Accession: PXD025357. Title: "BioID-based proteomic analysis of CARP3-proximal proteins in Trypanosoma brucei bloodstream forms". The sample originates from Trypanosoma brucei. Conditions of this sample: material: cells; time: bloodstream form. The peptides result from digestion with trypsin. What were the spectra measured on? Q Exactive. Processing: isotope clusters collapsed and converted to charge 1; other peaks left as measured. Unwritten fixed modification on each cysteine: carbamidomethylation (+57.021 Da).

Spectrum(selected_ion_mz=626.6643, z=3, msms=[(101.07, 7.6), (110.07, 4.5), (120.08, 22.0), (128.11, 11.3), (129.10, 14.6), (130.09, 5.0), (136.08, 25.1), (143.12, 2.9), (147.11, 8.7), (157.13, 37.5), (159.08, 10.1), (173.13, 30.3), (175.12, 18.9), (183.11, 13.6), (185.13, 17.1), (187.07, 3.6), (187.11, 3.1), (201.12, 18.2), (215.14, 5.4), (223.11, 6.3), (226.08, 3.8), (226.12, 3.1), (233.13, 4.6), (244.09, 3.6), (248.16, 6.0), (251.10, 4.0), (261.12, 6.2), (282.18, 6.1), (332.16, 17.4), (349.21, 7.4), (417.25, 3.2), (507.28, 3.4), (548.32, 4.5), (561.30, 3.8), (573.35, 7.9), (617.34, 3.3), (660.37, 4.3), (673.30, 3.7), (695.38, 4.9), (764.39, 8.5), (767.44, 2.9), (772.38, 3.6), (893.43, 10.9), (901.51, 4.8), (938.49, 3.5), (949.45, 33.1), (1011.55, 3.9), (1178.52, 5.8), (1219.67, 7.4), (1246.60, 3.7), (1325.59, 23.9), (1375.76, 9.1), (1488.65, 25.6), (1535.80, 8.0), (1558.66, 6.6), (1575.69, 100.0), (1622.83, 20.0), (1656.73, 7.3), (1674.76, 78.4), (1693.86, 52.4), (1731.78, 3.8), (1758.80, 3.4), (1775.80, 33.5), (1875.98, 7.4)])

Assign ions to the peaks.
120.08 -> imm. F, 129.10 -> y1-H2O, 130.09 -> y1-NH3, 147.11 -> y1, 157.13 -> a2, 185.13 -> b2, 248.16 -> y2, 349.21 -> y3, 1219.67 -> y10, 1375.76 -> y12, 1535.80 -> y13, 1622.83 -> y14, 1693.86 -> y15

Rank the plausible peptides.
  AIASCGVPREELFVTTK [99%]

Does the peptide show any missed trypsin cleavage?
After R9; 1 in total.

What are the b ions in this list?
b2.